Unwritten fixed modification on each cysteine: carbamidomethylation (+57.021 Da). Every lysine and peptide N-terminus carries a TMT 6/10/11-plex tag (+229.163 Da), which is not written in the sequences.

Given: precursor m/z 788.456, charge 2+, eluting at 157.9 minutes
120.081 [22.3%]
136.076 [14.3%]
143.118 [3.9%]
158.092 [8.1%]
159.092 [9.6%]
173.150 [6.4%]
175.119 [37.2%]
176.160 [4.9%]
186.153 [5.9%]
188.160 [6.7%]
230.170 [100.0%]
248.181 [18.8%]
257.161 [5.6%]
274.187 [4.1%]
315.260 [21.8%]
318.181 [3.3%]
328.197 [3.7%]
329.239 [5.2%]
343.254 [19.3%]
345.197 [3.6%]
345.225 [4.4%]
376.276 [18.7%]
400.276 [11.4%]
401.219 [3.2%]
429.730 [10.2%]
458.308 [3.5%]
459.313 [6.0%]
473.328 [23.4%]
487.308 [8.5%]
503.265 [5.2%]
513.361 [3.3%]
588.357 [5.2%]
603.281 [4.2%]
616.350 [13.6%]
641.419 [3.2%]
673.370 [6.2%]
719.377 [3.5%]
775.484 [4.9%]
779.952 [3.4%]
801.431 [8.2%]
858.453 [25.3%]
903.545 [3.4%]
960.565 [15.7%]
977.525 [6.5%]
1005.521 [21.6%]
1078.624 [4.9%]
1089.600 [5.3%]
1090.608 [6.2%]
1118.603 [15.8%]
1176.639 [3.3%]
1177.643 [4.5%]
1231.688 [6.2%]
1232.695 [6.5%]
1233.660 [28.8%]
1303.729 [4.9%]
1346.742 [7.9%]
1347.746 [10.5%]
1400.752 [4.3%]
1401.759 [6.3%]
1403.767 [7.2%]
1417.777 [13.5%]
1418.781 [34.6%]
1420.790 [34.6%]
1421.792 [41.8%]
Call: IGSEGQGFLIAVR
Probability: 0.99
Calculated monoisotopic mass: 1574.8983 Da
Matched intensity: 58%
Protein match: Isobutyryl-CoA dehydrogenase, mitochondrial (ACAD8, Q9UKU7)
Position in protein: 259-271
Protein's organism: Homo sapiens
Observed mass: 1574.897 Da
Assigned peaks:
175.12: y1
274.19: y2
345.23: y3
458.31: y4
775.48: y7
903.55: y8
960.57: y9
1089.60: y10
1176.64: y11
1233.66: y12
343.25: b1
400.28: b2
487.31: b3
616.35: b4
673.37: b5
801.43: b6
858.45: b7
1005.52: b8
1118.60: b9
1231.69: b10
158.09: y1-NH3
257.16: y2-NH3
328.20: y3-NH3
315.26: a1
459.31: a3
588.36: a4
977.53: a8
1090.61: a9
318.18: int GFL
120.08: immonium F
230.17: whole tag
1177.64: y11 isotope
1232.70: b10 isotope

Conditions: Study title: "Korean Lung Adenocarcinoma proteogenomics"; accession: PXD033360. Species sampled: Homo sapiens. Recorded for this sample: material: lung tissue; clinical group: never-smoker lung adenocarcinoma without EGFR or ALK alteration; extract: tryptic peptides, high-pH reversed-phase fraction, global proteome; fraction: 9. Proteolysis was carried out with trypsin. How were the spectra acquired? On Q Exactive, using HCD.